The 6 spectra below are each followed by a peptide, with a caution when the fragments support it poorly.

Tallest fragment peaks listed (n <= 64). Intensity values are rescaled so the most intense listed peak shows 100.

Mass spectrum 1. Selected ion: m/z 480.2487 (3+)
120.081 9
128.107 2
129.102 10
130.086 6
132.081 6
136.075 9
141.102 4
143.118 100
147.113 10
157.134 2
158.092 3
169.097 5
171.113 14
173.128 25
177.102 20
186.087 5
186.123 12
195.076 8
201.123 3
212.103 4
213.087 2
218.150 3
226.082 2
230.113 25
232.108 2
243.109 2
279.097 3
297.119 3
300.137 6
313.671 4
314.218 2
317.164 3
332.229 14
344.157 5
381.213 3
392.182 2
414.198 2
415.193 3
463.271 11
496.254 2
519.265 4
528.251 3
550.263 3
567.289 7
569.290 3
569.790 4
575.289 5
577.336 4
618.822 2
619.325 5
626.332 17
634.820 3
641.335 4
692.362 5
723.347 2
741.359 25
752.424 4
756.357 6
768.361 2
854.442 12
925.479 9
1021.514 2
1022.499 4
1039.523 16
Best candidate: GITQNALDYMK(+57.02)K, more likely than not
Ions assigned: a2 at 143.12; y5 at 741.36; int TQ at 230.11; y4 at 626.33; y8 at 1039.52; y2 at 332.23; b2 at 171.11; y6 at 854.44; y3 at 463.27; y1-H2O at 129.10; y1 at 147.11; imm Y at 136.08; y7 at 925.48; b6-H2O at 567.29; y1-NH3 at 130.09; int NA at 186.09; int TQN at 344.16; y9-H2O 2+ at 575.29; int TQ-H2O at 212.10; y4 2+ at 313.67; y8-NH3 at 1022.50; int TQNA at 415.19; int MK(+57.02) at 317.16; int NA-CO at 158.09; int DY at 279.10; y10 2+ at 634.82; y5-H2O at 723.35; int QN at 243.11; y2-H2O at 314.22; b5-H2O at 496.25; int NALD at 414.20; y8-H2O at 1021.51; int LDY at 392.18

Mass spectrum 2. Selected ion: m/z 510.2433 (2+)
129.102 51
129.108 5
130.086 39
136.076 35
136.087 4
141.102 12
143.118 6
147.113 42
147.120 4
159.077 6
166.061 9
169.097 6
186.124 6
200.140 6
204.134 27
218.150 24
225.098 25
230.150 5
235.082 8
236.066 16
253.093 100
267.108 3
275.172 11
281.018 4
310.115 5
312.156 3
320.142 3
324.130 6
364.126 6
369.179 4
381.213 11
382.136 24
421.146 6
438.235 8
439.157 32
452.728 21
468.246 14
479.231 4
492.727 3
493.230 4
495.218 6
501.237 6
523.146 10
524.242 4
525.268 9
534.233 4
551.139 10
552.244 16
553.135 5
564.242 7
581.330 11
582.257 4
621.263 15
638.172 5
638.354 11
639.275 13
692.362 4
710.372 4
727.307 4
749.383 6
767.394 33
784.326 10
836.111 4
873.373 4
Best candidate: DHE(+57.02)ISYAK, more likely than not
Ions assigned: b2 at 253.09; y1-H2O at 129.10; y1 at 147.11; y1-NH3 at 130.09; imm Y at 136.08; y6 at 767.39; b3 at 439.16; a2 at 225.10; y2 at 218.15; y7 2+ at 452.73; b4 at 552.24; b5-H2O at 621.26; y4 at 468.25; b5 at 639.28; y5 at 581.33; y3 at 381.21; b6-H2O at 784.33; b2-H2O at 235.08; precursor-H2O 2+ at 501.24; y2-H2O at 200.14; int HE(+57.02) at 324.13; b3-H2O at 421.15; y6-H2O at 749.38; b4-H2O at 534.23; b7 at 873.37; b5 2+ at 320.14

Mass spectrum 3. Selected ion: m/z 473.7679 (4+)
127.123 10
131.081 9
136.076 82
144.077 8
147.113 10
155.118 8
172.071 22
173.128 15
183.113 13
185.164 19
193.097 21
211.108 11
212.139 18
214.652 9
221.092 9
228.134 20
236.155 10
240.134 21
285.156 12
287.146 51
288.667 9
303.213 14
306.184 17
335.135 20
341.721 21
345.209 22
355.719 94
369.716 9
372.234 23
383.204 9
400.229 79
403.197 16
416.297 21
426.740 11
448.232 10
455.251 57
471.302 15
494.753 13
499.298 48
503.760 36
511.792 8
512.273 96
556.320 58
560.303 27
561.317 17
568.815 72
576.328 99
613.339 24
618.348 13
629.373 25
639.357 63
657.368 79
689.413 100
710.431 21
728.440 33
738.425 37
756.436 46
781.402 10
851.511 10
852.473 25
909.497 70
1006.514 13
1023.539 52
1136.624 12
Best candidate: (+43.01)-SRLVGTVLNGYLC(+57.02)LRK, highly likely
Mods: carbamylation on the N-terminus and carbamidomethylation on C13
Ions assigned: y5 at 689.41; y4 at 576.33; y8 2+ at 512.27; imm Y at 136.08; b6 at 657.37; b3 at 400.23; y9 2+ at 568.82; y7 at 909.50; b6-H2O at 639.36; b5 at 556.32; y7 2+ at 455.25; y8 at 1023.54; b2 at 287.15; b4 at 499.30; b7 at 756.44; b7-H2O at 738.43; y8-NH3 2+ at 503.76; a7 at 728.44; y9-NH3 2+ at 560.30; y6 at 852.47; a6 at 629.37; a3 at 372.23; y5 2+ at 345.21; int NG at 172.07; int GY-CO at 193.10; y3 at 416.30; int LN at 228.13; int NGY at 335.14; a4 at 471.30; y2 at 303.21; y10 2+ at 618.35; y8-NH3 at 1006.51; int LNG at 285.16; y9 at 1136.62; y6 2+ at 426.74; y1 at 147.11; b8-H2O at 851.51; int GY at 221.09; y4 2+ at 288.67; b7-H2O 2+ at 369.72; b3-NH3 at 383.20; b10-H2O 2+ at 511.79; b2 2+ at 144.08

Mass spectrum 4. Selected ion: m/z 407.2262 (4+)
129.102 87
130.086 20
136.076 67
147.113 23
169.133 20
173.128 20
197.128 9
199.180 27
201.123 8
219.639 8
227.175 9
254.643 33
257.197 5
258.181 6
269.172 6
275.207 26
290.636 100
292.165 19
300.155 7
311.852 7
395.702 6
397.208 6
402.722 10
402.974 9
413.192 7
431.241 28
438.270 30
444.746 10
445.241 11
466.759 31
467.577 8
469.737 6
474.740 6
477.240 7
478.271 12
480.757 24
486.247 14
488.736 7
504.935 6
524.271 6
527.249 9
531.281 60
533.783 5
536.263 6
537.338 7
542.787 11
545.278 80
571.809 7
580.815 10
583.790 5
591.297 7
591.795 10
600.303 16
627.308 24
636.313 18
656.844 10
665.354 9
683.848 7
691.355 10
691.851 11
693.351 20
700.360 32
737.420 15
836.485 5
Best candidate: IISLDLPVAEVYKK plus a calcium ion in place of two protons (+37.947 Da), site not determined, highly likely
Ions assigned: y1-H2O at 129.10; imm Y at 136.08; y12 2+ at 700.36; y3 at 438.27; a2 at 199.18; y2 at 275.21; y1 at 147.11; b6 at 693.35; y1-NH3 at 130.09; y10 2+ at 600.30; y6 at 737.42; y12-NH3 2+ at 691.85; y11 2+ at 656.84; y12-H2O 2+ at 691.36; y10-NH3 2+ at 591.80; precursor-H2O 4+ at 402.72; b2 at 227.18; precursor-NH3 4+ at 402.97; a6 at 665.35; y3 2+ at 219.64; y4 at 537.34; y10-H2O 2+ at 591.30; y8 3+ at 311.85; int VAE at 300.16; y13 3+ at 504.94; int PVAE at 397.21; y4 2+ at 269.17; y2-NH3 at 258.18; y7 at 836.49; y2-H2O at 257.20

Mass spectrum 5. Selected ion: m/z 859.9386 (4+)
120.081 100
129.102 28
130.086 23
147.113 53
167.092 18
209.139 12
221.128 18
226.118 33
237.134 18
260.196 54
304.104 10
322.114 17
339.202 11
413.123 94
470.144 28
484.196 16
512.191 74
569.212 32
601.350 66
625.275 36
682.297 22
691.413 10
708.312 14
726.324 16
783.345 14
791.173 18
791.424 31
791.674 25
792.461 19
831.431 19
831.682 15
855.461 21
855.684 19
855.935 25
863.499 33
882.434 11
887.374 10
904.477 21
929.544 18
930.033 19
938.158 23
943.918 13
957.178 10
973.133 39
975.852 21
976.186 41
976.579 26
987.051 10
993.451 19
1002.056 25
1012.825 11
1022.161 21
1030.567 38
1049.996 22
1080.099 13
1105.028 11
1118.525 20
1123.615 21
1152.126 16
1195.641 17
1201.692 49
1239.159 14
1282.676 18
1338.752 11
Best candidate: DC(+57.02)HVLTFSSSGSVSDH(+57.02)LVLHPQLATGNFIIK, more likely than not; else DC(+57.02)HVLTFSSSGSVSD(+57.02)HLVLHPQLATGNFIIK, less likely
These differ only in where the modification sits.
Ions assigned, taking the likeliest candidate: imm F at 120.08; b3 at 413.12; b4 at 512.19; y11 2+ at 601.35; y2 at 260.20; y1 at 147.11; y11 at 1201.69; y27 3+ isotope at 976.19; b27 3+ at 973.13; y18 2+ at 1030.57; b5 at 625.28; int PQ at 226.12; y8 at 863.50; y29 4+ isotope at 791.42; y1-H2O at 129.10; y9 at 976.58; precursor-NH3 4+ isotope at 855.94; y29 4+ 2nd isotope at 791.67; y1-NH3 at 130.09; y26 3+ at 938.16; b19 2+ at 1050.00; b28 3+ at 1022.16; y25 3+ at 904.48; y24 3+ at 855.46; y20 2+ at 1123.62; y27 3+ at 975.85; b20 2+ at 1118.53; precursor-NH3 4+ at 855.68; b18 2+ at 993.45; y7 at 792.46; int HV at 237.13; y24 2+ at 1282.68; y29 4+ at 791.17; y16 2+ at 929.54; y22 2+ at 1195.64; a4 at 484.20; b6 at 726.32; y21 2+ at 1152.13; b6-H2O at 708.31; y23 2+ at 1239.16; b17 2+ at 943.92; y19 2+ at 1080.10; int HV-CO at 209.14; int PQL at 339.20; y12 at 1338.75; b24 3+ at 882.43; y6 at 691.41; y17 2+ at 987.05; b16 2+ at 887.37

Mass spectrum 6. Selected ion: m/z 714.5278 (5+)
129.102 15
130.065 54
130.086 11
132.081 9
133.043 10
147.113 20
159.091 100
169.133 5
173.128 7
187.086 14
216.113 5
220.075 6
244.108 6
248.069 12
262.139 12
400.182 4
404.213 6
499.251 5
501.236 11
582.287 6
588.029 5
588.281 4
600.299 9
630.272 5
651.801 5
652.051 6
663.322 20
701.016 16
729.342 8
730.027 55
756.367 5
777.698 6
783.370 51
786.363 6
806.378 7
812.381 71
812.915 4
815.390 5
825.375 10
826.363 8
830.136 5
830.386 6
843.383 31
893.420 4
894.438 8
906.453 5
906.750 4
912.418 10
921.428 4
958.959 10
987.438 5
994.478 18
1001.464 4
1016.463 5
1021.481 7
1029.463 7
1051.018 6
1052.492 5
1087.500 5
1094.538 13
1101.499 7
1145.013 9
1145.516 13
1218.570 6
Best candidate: VPTSNTEGGWSC(+57.02)SLAEYIRH(+57.02)NDMPIYEAADK, less likely; else VPTSNTEGGWSC(+57.02)SLAEYIRHNDM(+57.02)PIYEAADK, less likely; else VPTSNTEGGWSC(+57.02)SLAE(+57.02)YIRHNDMPIYEAADK, less likely
These differ only in where the modification sits.
Ions assigned, taking the likeliest candidate: imm W at 159.09; b9 at 843.38; y1 at 147.11; y1-H2O at 129.10; y2 at 262.14; y1-NH3 at 130.09; imm C(cam) at 133.04; b9-H2O at 825.38; b6 at 600.30; b9-NH3 at 826.36; b7 at 729.34; b10 at 1029.46; b6-H2O at 582.29; y4 at 404.21; b8 at 786.36; int PTSNTE at 630.27; b5 at 499.25; a9 at 815.39; a2 at 169.13; y8 at 906.45; int PTSN at 400.18; a10 at 1001.46

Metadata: Digestion was done with trypsin. Recorded with HCD fragmentation (instrument: Orbitrap Exploris 480).